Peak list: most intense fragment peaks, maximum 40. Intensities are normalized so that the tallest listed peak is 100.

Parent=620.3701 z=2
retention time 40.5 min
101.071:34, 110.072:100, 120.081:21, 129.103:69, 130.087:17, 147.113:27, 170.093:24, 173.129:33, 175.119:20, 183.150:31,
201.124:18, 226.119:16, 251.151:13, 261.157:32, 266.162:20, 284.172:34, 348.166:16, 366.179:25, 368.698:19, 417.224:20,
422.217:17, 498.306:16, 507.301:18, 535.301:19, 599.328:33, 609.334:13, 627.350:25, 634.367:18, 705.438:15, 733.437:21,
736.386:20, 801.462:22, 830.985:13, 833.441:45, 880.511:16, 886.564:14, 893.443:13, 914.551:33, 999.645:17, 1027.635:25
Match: GVQHIVVFVNK (confidence 99%)
Chemical formula: C58H94N16O14
Calculated mass: 1238.7135 Da
Explained intensity: 42%
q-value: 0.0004
Taxon: Saccharomyces cerevisiae
Precursor neutral mass: 1238.726 Da
Residues whose order the peaks leave open: G1-H4
Fragment matches:
147.113 → y1 +K
261.157 → y2 +N
507.301 → y4 +FV
705.438 → y6 +VV
422.217 → b4
535.301 → b5 +I
634.367 → b6 +V
733.437 → b7 +V
880.511 → b8 +F
130.087 → y1-NH3
129.103 → a2
101.071 → imm Q
110.072 → imm H
120.081 → imm F

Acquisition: The analysed material came from Saccharomyces cerevisiae. Digested with trypsin. These are HCD spectra.